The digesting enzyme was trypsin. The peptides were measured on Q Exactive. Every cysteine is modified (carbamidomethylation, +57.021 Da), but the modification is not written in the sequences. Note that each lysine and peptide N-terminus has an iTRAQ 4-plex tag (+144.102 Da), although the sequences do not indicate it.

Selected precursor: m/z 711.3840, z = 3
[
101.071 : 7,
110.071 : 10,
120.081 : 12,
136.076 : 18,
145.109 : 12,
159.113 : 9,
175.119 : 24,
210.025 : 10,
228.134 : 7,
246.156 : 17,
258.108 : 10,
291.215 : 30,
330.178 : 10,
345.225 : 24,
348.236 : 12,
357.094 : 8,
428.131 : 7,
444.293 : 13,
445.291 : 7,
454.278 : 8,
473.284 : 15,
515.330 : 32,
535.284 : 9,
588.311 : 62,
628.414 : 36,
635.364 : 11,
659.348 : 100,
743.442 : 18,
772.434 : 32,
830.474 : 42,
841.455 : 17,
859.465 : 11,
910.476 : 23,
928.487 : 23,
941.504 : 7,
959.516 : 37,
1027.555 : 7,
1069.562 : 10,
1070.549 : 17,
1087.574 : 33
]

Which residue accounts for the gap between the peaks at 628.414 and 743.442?
Observed difference: 115.028. Matching residue: aspartate (D). Residue mass: 115.027.

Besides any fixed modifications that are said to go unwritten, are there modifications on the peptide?
None to report.

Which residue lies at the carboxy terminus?
The residue is arginine (R).

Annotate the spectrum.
[(101.07, "immonium Q"), (145.11, "cleaved tag"), (175.12, "y_1"), (228.13, "int(VQ)"), (246.16, "b_1"), (258.11, "int(QE)"), (345.23, "b_2"), (444.29, "y_4"), (445.29, "a_3"), (473.28, "b_3"), (515.33, "y_5"), (535.28, "y_10-H2O^2"), (588.31, "b_4"), (628.41, "y_6"), (659.35, "b_5"), (743.44, "y_7"), (772.43, "b_6"), (830.47, "y_8"), (841.46, "b_7-H2O"), (859.47, "b_7"), (928.49, "b_8-H2O"), (941.50, "y_9-H2O"), (959.52, "y_9"), (1027.56, "b_9-H2O"), (1069.56, "y_10-H2O"), (1070.55, "y_10-NH3"), (1087.57, "y_10")]

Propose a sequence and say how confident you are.
TVQDALSSVQESDIAVVAR
Match probability: 99%